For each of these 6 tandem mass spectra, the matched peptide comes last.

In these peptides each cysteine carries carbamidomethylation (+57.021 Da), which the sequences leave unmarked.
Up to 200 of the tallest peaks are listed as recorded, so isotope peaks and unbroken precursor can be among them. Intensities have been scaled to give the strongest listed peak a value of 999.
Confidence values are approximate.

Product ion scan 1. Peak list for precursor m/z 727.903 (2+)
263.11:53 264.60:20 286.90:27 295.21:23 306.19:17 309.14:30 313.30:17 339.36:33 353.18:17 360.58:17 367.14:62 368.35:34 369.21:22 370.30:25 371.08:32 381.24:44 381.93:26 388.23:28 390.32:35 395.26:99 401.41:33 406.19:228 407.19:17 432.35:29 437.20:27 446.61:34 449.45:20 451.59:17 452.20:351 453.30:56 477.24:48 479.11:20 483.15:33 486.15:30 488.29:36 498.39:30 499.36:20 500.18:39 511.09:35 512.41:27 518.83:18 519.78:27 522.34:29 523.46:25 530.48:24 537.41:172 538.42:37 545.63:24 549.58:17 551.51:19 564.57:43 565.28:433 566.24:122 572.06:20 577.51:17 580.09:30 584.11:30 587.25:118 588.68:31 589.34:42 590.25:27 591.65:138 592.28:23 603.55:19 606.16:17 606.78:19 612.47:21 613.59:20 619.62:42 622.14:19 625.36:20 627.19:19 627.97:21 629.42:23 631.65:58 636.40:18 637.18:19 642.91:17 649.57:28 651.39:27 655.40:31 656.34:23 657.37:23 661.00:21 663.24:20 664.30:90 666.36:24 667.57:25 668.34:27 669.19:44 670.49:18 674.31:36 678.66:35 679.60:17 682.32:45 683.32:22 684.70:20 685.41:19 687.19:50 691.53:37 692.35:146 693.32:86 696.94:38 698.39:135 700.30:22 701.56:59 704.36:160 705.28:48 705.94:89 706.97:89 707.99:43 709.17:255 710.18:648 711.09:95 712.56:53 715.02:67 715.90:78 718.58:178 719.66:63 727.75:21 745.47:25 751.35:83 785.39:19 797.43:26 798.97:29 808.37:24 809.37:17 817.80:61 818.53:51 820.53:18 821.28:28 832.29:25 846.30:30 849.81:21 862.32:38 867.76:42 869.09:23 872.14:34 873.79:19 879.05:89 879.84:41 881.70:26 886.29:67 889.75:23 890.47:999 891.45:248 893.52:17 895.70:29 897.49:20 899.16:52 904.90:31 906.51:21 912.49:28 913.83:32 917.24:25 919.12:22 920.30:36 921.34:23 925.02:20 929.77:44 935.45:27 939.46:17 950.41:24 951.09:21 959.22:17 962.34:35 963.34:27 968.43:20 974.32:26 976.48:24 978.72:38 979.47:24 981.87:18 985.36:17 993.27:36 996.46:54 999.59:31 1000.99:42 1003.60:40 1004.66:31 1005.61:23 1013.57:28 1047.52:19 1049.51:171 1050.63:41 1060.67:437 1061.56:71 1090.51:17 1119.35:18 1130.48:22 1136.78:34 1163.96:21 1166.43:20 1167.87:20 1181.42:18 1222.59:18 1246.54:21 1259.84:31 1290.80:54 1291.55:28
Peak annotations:
mz,ion
406.19,y4
477.24,y5 +A
704.36,y7 +NL
890.47,y8 +W
1003.60,y9 +I
1060.67,y10 +G
587.25,y11^2 +I
395.26,b4
452.20,b5 +G
565.28,b6 +I
751.35,b7 +W
1049.51,b10 +NLA
388.23,y4-H2O
537.41,a6
407.19,y4+i
453.30,b5+i
566.24,b6+i
705.28,y7+i
891.45,y8+i
1004.66,y9+i
1050.63,b10+i
1061.56,y10+i
Rank 1: (-17.03)-QGLIGIWNLASTAK
P(correct): 99%
Modifications: cyclisation to pyroglutamate on the N-terminus; Bonds covered: 7 of 13; Protein's organism: Ceratopteris richardii; Residues whose order the peaks leave open: Q1-L3, N8-L9, S11-K14

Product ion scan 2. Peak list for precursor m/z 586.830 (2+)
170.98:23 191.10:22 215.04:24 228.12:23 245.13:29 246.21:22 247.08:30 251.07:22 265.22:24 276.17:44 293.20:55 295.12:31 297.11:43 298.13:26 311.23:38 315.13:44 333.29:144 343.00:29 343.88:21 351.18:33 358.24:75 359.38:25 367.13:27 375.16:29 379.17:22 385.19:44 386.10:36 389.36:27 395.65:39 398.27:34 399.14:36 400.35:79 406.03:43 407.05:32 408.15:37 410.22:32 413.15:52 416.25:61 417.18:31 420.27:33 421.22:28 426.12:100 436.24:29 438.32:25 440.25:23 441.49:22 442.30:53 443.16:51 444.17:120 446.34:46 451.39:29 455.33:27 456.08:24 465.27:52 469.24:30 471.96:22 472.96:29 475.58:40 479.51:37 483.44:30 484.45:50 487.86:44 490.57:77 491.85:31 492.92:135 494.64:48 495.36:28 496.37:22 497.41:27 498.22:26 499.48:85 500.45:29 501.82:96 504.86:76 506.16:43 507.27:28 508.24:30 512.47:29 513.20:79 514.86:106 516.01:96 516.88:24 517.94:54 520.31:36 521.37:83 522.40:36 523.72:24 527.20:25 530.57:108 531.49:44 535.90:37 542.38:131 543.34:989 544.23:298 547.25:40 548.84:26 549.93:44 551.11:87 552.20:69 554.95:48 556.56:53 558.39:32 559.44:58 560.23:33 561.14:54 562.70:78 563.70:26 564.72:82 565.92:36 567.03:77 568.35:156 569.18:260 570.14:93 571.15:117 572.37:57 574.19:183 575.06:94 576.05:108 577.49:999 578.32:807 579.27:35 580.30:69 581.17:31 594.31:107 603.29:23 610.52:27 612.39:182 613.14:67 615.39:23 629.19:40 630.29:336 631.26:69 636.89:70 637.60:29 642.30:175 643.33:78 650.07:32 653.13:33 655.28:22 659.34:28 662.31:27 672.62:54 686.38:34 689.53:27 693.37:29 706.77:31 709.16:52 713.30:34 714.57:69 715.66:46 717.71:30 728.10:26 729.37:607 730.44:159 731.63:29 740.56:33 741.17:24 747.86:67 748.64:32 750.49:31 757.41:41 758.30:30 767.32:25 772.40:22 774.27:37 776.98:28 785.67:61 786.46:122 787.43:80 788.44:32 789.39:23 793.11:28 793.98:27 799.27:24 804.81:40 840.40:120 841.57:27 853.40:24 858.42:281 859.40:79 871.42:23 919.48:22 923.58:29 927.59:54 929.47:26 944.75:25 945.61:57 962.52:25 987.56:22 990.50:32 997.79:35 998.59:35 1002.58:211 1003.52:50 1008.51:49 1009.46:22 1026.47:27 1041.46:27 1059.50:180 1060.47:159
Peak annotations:
mz,ion
333.29,y3 +SVK
446.34,y4 +I
543.34,y5 +P
642.30,y6 +V
729.37,y7 +S
858.42,y8 +E
1002.58,y10 +GS
501.82,y10^2
1059.50,y11 +G
444.17,b5
630.29,b7 +SV
840.40,b9 +PI
1026.47,b11 +SV
492.92,y10-H2O^2
521.37,y11-H2O^2
297.11,b4-H2O
426.12,b5-H2O
513.20,b6-H2O
1008.51,b11-H2O
577.49,prec-H2O^2
544.23,y5+i
631.26,b7+i
643.33,y6+i
730.44,y7+i
841.57,b9+i
859.40,y8+i
1003.52,y10+i
1009.46,b11-H2O+i
Rank 1: LGGSESVPISVK
P(correct): 99%
Modifications: none; Bonds covered: 9 of 11; Protein's organism: Ceratopteris richardii; Residues whose order the peaks leave open: G3-S4, S10-V11

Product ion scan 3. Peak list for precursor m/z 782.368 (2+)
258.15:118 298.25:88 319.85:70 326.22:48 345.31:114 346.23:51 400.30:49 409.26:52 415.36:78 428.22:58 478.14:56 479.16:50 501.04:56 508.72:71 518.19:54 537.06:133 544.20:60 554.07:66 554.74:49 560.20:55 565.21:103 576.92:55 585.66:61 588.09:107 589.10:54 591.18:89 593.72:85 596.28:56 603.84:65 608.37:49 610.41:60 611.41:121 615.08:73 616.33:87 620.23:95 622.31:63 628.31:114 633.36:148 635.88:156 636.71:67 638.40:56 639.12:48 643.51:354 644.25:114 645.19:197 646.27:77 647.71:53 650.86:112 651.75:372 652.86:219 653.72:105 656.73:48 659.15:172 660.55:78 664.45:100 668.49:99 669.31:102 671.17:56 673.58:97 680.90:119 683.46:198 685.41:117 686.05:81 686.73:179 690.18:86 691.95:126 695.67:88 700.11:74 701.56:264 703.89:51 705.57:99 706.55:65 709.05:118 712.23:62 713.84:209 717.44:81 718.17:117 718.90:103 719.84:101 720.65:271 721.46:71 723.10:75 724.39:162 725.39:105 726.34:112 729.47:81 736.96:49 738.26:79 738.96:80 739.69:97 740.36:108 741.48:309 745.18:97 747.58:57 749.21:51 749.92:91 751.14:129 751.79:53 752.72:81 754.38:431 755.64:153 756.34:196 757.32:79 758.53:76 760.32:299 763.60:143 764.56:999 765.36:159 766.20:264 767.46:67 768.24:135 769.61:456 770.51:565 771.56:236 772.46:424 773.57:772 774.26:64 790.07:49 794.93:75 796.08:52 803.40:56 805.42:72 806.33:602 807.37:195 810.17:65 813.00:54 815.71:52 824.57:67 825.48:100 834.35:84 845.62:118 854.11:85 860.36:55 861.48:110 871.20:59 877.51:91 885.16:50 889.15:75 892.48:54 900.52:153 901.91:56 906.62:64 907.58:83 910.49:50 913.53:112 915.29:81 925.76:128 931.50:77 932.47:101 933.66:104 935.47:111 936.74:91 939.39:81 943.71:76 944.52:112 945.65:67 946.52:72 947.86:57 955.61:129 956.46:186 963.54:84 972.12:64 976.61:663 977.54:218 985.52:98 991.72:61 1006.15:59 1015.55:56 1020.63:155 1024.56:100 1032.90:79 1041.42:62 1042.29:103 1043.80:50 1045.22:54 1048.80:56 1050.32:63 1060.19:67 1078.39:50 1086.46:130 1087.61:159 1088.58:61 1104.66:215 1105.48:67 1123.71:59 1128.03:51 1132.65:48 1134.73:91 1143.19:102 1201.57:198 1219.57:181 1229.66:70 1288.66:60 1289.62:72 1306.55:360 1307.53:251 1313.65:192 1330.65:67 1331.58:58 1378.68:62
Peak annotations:
mz,ion
478.14,y4
591.18,y5 +L
806.33,y7 +SQ
976.61,y9 +GL
1104.66,y10 +Q
1219.57,y11 +D
1306.55,y12 +S
258.15,b2 +WA
588.09,b5 +SDQ
645.19,b6 +G
1086.46,b10
1201.57,b11 +D
1330.65,b12 +E
1288.66,y12-H2O
1289.62,y12-NH3
628.31,b6-NH3
740.36,b7-H2O
956.46,b9-NH3
560.20,a5
345.31,b3 or y3-H2O
773.57,prec-H2O^2
589.10,b5+i
646.27,b6+i
807.37,y7+i
977.54,y9+i
1105.48,y10+i
1307.53,y12+i
1331.58,b12+i
Rank 1: WASDQGLSQLDESK
P(correct): 99%
Modifications: none; Bonds covered: 10 of 13; Protein's organism: Ceratopteris richardii; Residues whose order the peaks leave open: W1-A2, S8-Q9, S13-K14

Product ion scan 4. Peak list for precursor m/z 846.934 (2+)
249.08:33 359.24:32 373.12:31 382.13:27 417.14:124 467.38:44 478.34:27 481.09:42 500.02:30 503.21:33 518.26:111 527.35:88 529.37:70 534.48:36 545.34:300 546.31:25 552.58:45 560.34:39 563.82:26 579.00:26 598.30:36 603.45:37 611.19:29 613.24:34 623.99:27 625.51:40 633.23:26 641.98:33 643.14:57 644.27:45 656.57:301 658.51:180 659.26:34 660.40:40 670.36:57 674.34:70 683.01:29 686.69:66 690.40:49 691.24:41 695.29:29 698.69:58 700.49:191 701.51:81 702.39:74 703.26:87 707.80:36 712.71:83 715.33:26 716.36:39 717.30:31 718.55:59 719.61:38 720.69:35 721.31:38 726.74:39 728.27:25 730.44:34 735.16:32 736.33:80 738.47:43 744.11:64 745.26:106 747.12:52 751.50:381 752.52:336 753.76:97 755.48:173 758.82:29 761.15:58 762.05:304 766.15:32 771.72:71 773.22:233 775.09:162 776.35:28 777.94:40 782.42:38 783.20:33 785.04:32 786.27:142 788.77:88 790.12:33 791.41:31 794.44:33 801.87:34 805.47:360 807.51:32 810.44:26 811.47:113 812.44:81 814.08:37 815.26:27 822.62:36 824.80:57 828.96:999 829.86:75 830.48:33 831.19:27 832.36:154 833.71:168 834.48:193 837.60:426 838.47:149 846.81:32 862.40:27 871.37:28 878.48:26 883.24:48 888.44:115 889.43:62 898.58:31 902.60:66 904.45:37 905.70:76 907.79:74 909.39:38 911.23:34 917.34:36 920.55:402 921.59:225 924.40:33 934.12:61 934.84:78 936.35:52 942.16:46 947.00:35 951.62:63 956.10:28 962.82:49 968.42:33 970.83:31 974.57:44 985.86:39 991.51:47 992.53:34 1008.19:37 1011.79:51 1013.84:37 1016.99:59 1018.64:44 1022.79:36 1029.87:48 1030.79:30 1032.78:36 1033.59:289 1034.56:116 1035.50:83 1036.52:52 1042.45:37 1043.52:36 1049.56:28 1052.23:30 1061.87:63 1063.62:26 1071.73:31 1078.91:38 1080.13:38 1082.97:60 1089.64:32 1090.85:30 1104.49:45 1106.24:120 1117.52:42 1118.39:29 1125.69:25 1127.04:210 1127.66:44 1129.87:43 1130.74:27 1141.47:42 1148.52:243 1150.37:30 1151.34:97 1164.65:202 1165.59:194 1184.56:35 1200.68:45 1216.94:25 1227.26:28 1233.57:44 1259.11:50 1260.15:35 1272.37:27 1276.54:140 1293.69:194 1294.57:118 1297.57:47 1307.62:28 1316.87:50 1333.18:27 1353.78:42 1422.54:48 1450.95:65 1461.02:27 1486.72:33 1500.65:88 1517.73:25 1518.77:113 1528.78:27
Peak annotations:
mz,ion
417.14,y3 +ELR
545.34,y4 +Q
658.51,y5 +L
805.47,y6 +F
920.55,y7 +D
1033.59,y8 +L
1164.65,y9 +M
1293.69,y10 +E
762.05,y12^2 +TQ
529.37,b5
660.40,b6 +M
888.44,b8 +LD
1148.52,b10 +FL
1518.77,b13 +QEL
527.35,y4-H2O
755.48,b7-H2O
837.60,prec-H2O^2
546.31,y4+i
889.43,b8+i
921.59,y7+i
1034.56,y8+i
1294.57,y10+i
Rank 1: VATQEMLDFLQELR
P(correct): 99%
Modifications: none; Bonds covered: 10 of 13; Protein's organism: Ceratopteris richardii; Residues whose order the peaks leave open: V1-A2, T3-Q4, E12-L13

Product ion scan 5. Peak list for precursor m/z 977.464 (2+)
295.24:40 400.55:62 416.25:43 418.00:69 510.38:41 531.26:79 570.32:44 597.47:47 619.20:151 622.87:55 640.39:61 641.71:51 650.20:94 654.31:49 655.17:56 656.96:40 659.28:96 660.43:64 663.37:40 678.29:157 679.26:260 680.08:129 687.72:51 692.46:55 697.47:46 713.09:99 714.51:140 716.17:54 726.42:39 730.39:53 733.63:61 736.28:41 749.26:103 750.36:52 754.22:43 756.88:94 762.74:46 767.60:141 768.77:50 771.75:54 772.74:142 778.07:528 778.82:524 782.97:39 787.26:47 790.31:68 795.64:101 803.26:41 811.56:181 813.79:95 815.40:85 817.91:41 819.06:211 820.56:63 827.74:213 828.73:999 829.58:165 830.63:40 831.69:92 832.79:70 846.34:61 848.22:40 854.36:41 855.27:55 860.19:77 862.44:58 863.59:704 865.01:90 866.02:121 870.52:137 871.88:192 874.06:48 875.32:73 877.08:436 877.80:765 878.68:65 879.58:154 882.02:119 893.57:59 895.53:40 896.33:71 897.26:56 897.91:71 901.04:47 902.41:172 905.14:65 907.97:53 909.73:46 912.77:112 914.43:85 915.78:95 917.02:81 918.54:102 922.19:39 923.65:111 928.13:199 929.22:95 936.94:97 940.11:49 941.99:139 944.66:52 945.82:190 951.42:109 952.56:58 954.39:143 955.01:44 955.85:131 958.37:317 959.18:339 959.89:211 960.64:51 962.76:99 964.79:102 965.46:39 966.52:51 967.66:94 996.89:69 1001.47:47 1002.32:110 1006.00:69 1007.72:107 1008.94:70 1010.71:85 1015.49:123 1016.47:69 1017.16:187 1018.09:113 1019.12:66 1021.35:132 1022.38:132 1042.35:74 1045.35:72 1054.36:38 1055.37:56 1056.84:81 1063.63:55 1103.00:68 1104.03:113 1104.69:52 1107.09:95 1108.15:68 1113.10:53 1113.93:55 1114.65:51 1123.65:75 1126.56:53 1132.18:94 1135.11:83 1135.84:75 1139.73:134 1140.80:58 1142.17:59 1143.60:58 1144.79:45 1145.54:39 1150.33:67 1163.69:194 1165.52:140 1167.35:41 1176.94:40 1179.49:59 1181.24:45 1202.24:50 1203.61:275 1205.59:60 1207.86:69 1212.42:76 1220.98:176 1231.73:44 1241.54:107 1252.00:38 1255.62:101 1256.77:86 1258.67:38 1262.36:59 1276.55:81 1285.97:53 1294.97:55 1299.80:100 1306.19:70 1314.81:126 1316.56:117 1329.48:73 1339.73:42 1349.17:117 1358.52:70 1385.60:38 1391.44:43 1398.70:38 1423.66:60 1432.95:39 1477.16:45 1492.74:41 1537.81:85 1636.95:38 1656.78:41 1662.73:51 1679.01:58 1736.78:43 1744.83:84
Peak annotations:
mz,ion
531.26,y5
678.29,y6 +F
749.26,y7 +A
896.33,y8 +F
1010.71,y9 +N
1139.73,y10 +E
1339.73,y12 +TV
863.59,y16^2
716.17,b7
815.40,b8 +V
1205.59,b11 +ENF
1276.55,b12 +A
1423.66,b13 +F
750.36,y7+i
1140.80,y10+i
Rank 1: LDPSSDTVENFAFLGEGR
P(correct): 90%
Modifications: none; Bonds covered: 9 of 17; Protein's organism: Ceratopteris richardii; Residues whose order the peaks leave open: L1-D2, P3-D6, L14-R18

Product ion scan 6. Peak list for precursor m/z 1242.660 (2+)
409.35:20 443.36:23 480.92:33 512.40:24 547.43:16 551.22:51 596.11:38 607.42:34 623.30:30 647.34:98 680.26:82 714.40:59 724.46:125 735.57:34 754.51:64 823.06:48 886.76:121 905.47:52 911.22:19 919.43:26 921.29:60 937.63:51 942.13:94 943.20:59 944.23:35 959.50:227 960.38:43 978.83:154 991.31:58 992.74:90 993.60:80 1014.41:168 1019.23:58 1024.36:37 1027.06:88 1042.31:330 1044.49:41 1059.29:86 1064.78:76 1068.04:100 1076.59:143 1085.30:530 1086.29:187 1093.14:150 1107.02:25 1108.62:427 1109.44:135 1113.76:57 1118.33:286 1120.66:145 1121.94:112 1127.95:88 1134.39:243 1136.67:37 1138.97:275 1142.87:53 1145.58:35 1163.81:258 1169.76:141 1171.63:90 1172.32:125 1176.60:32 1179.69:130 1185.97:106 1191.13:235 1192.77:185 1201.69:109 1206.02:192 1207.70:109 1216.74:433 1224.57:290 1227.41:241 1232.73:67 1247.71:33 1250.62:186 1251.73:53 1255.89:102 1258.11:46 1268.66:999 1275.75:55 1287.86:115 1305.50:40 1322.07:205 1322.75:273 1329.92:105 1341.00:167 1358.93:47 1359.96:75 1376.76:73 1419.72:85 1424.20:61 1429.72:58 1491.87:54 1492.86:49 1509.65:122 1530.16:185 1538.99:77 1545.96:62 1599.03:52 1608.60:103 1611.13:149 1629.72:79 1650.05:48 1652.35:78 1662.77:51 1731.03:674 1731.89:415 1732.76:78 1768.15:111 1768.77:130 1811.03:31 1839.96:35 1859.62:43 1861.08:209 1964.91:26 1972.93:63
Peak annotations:
mz,ion
724.46,y6
1108.62,y10
1179.69,y11 +A
1250.62,y12 +A
1731.03,y17
1085.30,y21^2
512.40,b5
754.51,b7 +IE
1163.81,b11
1376.76,b14 +AAA
1491.87,b15 +D
1232.73,y12-H2O
1545.96,y15-NH3
607.42,b6-H2O
1145.58,b11-H2O
1216.74,b12-H2O
1287.86,b13-H2O
1358.93,b14-H2O
1109.44,y10+i
1251.73,y12+i
1492.86,b15+i
1731.89,y17+i
Rank 1: SEVPVIEPAQLAAADGLVFGFPTR
P(correct): 99%
Modifications: none; Bonds covered: 9 of 23; Protein's organism: Ceratopteris richardii; Residues whose order the peaks leave open: S1-V3, P4-V5, I6-E7, P8-L11, G16-V18, F19-R24

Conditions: The material is from Ceratopteris richardii. Conditions of this sample: run type: fraction series; material: frond extract; extract: native extract, size exclusion chromatography. Proteolysis was carried out with trypsin. Instrument for these spectra: Orbitrap Fusion. Fragment m/z values are accurate only to about 0.5.